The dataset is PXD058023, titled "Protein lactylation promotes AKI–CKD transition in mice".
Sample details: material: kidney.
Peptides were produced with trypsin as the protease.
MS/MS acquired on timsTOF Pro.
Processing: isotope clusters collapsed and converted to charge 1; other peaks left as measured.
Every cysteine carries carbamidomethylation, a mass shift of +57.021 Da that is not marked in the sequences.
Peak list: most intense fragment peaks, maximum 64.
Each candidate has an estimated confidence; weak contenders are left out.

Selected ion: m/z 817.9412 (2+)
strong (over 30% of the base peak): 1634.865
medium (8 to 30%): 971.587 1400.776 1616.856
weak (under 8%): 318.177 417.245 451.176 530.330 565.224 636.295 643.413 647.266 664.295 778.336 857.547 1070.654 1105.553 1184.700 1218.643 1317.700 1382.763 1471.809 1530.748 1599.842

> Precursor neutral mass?
Multiplying (m/z − 1.00728) by 2 gives a neutral mass of 1633.868 Da.

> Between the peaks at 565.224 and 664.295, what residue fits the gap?
Gap of 99.071 observed, consistent with residue mass 99.068 for valine (V).

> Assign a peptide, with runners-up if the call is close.
YASENVNK[hydroxyisobutyryl]LLVGNK
Confidence: 90%

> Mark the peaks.
mz,ion
1634.865,p
971.587,y8
1400.776,y12
318.177,y3
1184.700,y10
643.413,y6
530.330,y5
417.245,y4
664.295,b6
647.266,b6-NH3
857.547,y7
1070.654,y9
1317.700,b11
1382.763,y12-H2O
1105.553,b9
1471.809,y13
778.336,b7
636.295,a6
565.224,b5
1218.643,b10

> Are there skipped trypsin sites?
No missed cleavages.